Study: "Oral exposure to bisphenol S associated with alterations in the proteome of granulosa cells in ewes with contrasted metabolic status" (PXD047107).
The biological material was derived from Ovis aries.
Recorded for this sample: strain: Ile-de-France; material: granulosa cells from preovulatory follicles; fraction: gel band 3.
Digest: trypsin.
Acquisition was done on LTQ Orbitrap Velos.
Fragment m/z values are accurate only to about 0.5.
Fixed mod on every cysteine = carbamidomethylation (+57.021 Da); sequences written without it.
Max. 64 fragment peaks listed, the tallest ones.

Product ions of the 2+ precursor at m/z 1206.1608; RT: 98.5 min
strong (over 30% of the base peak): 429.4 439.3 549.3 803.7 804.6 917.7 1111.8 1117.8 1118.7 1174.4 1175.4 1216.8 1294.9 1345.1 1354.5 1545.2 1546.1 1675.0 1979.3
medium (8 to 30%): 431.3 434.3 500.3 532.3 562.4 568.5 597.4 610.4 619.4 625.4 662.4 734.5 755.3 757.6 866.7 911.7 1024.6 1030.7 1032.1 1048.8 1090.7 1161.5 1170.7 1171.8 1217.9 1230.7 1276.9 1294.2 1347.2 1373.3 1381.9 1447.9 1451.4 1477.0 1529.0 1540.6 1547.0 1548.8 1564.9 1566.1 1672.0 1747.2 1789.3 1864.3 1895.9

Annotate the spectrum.
y4	434.3
y5 +D	549.3
y6 +I	662.4
y9 +LAA	917.7
y10 +I	1030.7
y11 +S	1117.8
y12 +V	1216.8
y13 +K	1345.1
y15 +SL	1545.2
b4	429.4
b6 +PV	625.4
b12	1294.9
b13 +S	1381.9
y5-NH3	532.3
b12-H2O	1276.9
b14-H2O	1477.0
a6	597.4
y11+i	1118.7
y12+i	1217.9
y15+i	1546.1

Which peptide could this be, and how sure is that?
[Gln->pyro-Glu]-QGLM[Oxidation]PVLESLKVSILAAIDEASK (firm)